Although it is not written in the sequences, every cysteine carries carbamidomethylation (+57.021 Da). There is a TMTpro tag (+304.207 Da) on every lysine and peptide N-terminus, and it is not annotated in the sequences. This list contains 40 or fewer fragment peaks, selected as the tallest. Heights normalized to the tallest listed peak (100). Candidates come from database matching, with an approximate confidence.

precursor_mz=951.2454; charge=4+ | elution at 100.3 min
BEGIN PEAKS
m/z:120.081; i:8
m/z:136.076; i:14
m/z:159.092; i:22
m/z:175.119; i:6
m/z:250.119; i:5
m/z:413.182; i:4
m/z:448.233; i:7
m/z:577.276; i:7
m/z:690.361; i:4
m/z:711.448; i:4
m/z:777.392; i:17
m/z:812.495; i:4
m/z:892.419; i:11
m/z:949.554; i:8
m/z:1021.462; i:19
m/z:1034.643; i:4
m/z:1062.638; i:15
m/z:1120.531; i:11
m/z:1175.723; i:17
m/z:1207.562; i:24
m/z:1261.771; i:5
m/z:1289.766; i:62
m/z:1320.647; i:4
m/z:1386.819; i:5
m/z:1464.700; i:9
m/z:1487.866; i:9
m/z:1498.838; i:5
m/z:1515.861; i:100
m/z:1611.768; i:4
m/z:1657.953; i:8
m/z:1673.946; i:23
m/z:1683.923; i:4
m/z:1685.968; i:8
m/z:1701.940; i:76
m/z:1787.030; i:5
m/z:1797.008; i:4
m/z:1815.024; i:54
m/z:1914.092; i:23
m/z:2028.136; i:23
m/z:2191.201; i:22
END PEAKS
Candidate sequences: {"AVVHTHLLNPEWLVNYFGSLSVEDSLECLR": "99%"}
Theoretical neutral mass: 3800.9521 Da; Precursor mass error: +0.1 ppm; Share of listed intensity explained: 97%; Bonds covered: 24 of 29; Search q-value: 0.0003; Protein match: Clathrin heavy chain 1 (Cltc, P11442); Location: 639-668; Precursor neutral mass: 3800.952 Da
Peak annotations: y1 +R 175.119; y3 +CL 448.233; y4 +E 577.276; y5 +L 690.361; y6 +S 777.392; y7 +D 892.419; y8 +E 1021.462; y9 +V 1120.531; y10 +S 1207.562; y11 +L 1320.647; y13 +GS 1464.700; y14 +F 1611.768; b4 711.448; b5 +T 812.495; b6 +H 949.554; b7 +L 1062.638; b8 +L 1175.723; b9 +N 1289.766; b10 +P 1386.819; b11 +E 1515.861; b12 +W 1701.940; b13 +L 1815.024; b14 +V 1914.092; b15 +N 2028.136; b16 +Y 2191.201; b11-NH3 1498.838; b12-H2O 1683.923; b13-H2O 1797.008; a7 1034.643; a9 1261.771; a11 1487.866; a12 1673.946; a13 1787.030; internal PEW 413.182; immonium F 120.081; immonium Y 136.076; immonium W 159.092

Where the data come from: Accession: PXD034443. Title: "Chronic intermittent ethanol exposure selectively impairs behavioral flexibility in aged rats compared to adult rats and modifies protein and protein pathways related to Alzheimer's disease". The sample under study is from Rattus norvegicus. The sample: material: hippocampus; time: young adult (8 weeks old at start); tmt mix: ethanol gavage and water gavage rats; fraction: 15. Cleaved with trypsin. Spectra were acquired on Q Exactive HF.